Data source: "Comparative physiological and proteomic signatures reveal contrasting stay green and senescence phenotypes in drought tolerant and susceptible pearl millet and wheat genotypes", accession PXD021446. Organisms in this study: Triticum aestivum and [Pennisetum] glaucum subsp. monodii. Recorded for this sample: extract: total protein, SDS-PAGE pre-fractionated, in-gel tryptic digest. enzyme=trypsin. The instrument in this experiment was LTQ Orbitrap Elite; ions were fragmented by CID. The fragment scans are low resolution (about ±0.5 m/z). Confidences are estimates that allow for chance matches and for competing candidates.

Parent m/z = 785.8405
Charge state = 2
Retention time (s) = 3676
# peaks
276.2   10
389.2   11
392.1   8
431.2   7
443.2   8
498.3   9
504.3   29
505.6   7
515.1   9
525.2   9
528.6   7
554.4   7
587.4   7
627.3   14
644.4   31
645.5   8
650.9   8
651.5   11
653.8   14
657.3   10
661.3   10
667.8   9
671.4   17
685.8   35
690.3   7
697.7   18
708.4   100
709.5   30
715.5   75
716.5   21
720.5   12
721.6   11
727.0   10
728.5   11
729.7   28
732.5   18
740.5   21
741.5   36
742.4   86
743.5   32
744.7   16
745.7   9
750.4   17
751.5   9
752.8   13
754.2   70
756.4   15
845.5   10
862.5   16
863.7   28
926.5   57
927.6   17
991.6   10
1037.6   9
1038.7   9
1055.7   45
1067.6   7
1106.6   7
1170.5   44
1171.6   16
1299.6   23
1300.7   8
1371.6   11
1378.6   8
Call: ISAEDEM[Oxidation]AGM[Oxidation]DLTR (near certain)
Molecular formula: C61H103N17O27S2
Precursor error: +0.9 ppm
Explained intensity: 39%
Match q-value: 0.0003
Annotation:
mz,ion
708.4,y6
926.5,y8
1055.7,y9
1170.5,y10
685.8,y12 2+
709.5,y6 isotope
504.3,y4
1299.6,y11
927.6,y8 isotope
1171.6,y10 isotope
627.3,b6-H2O
720.5,y13-H2O 2+
651.5,y5
389.2,y3
276.2,y2
498.3,b5-H2O
1378.6,b13-H2O
1300.7,y11 isotope
528.6,y9 2+
1067.6,b10
690.3,y6-H2O